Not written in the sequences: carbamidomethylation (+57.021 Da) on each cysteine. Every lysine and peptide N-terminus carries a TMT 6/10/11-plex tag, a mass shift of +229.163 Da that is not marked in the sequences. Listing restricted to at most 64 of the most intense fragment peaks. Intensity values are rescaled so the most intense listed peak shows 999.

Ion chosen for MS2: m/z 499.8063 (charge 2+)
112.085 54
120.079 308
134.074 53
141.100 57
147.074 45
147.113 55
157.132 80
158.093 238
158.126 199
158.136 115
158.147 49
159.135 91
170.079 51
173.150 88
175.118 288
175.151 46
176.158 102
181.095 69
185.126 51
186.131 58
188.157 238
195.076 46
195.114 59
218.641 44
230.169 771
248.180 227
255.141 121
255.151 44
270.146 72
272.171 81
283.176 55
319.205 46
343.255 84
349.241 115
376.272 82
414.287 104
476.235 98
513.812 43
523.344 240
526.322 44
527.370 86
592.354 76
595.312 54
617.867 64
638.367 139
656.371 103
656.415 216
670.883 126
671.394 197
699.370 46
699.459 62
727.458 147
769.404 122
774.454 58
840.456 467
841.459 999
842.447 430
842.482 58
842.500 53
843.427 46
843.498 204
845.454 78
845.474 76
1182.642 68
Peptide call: LALEAPR 0.90
Formula: C42[13C]4H80N11[15N]O12; Precursor mass error: -14.3 ppm; Intensity explained: 29%; Cleavages seen: 6 of 6; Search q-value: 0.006; From protein: AB hydrolase-1 domain-containing protein (HaLaN_22331, A0A6A0A3N6); Position in protein: 62-68
Fragment matches: {"y1": 175.118, "y2": 272.171, "y6": 656.371, "b1": 343.255, "b2": 414.287, "b3": 527.370, "b4": 656.415, "b5": 727.458, "y1-17": 158.093, "y2-17": 255.141, "y6-18": 638.367, "a5": 699.459, "imm(R-17)": 112.085, "whole tag": 230.169}

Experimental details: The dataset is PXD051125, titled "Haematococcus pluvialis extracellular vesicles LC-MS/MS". Recorded for this sample: organism: Haematococcus pluvialis; material: extracellular vesicles from culture medium; treatment: high light (350 µmol/m2/s) and sodium acetate (45 mM) stress; extract: exosome protein extraction kit, tryptic peptides; method: TMT labelling, HPLC fractionation, LC-MS/MS. The protease used was trypsin.